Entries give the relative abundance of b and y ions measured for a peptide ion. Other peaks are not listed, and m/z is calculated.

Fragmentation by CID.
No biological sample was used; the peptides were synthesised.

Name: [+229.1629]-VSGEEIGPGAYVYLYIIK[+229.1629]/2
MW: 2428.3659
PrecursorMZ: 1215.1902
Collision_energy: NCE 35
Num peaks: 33
376.276 20 y1
416.271 5 b2
473.292 12 b3
489.360 21 y2
602.335 49 b4
687.915 2 y9++
716.426 2 y10++
731.377 100 b5
765.507 33 y4
793.463 4 y12++
844.461 77 b6
878.591 23 y5
901.483 59 b7
998.536 5 b8
1007.559 2 y16++
1041.655 40 y6
1051.075 4 y17++
1055.557 14 b9
1126.594 33 b10
1140.723 27 y7
1289.657 30 b11
1303.786 25 y8
1374.823 9 y9
1388.726 27 b12
1431.845 6 y10
1528.898 48 y11
1551.789 16 b13
1585.919 84 y12
1664.873 22 b14
1699.003 22 y13
1827.937 22 b15
1941.021 15 b16
1957.088 4 y15

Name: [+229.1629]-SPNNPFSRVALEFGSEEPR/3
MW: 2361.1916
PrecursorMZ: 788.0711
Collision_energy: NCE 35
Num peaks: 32
272.172 44 y2
317.202 10 b1
401.214 8 y3
528.298 5 b3
614.835 5 b9++
617.289 3 y5
642.341 25 b4
674.310 12 y6
695.360 2 y12++
706.896 17 b11++
738.876 7 y13++
739.394 3 b5
771.417 20 b12++
812.410 2 y14++
821.379 25 y7
844.952 10 b13++
860.936 5 y15++
873.462 7 b14++
886.462 7 b6
916.978 14 b15++
917.958 7 y16++
950.421 12 y8
973.494 7 b7
974.979 3 y17++
981.500 27 b16++
1023.506 56 y18++
1046.021 100 b17++
1063.505 8 y9
1094.547 14 b18++
1134.543 8 y10
1233.611 7 y11
1412.785 2 b11

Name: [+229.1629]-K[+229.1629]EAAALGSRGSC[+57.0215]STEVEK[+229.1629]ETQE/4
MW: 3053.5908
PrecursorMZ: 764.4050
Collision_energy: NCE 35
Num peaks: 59
294.218 3 b1++
358.739 18 b2++
377.167 2 y3
394.258 10 b3++
429.776 15 b4++
448.278 3 b9+++
465.295 21 b5++
506.209 2 y4
521.837 11 b6++
546.293 3 y7++
549.640 3 b12+++
550.347 5 b7++
578.650 5 b13+++
587.428 15 b1
593.863 3 b8++
610.814 2 y8++
612.333 11 b14+++
623.633 5 y14+++
652.644 2 y15+++
655.347 76 b15+++
661.338 3 y9++
671.914 10 b9++
688.370 56 b16+++
700.425 13 b10++
704.854 3 y10++
709.346 10 y17+++
716.471 32 b2
731.384 45 b17+++
733.025 6 y18+++
743.941 8 b11++
784.869 2 y11++
787.508 3 b3
823.397 3 y21+++
823.956 5 b12++
828.385 2 y12++
850.470 74 b18+++
858.545 6 b4
863.467 23 y5
867.472 5 b13++
893.484 100 b19+++
917.996 26 b14++
927.167 42 b20+++
929.582 3 b5
934.947 3 y14++
969.853 18 b21+++
978.463 2 y15++
982.517 47 b15++
992.510 18 y6
1006.973 13 y16++
1032.051 10 b16++
1042.666 2 b6
1063.515 6 y17++
1091.578 13 y7
1096.573 16 b17++
1099.688 13 b7
1134.552 11 y19++
1170.071 13 y20++
1220.621 3 y8
1234.592 5 y21++

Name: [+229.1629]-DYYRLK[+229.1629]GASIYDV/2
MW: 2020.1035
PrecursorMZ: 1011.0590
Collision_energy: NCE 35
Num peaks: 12
345.197 1 b1
649.387 2 b6++
677.898 1 b7++
713.416 2 b8++
756.932 6 b9++
813.474 5 b10++
827.425 1 b4
838.964 23 y12++
895.006 7 b11++
952.520 100 b12++
1194.693 1 y9
1676.921 1 y12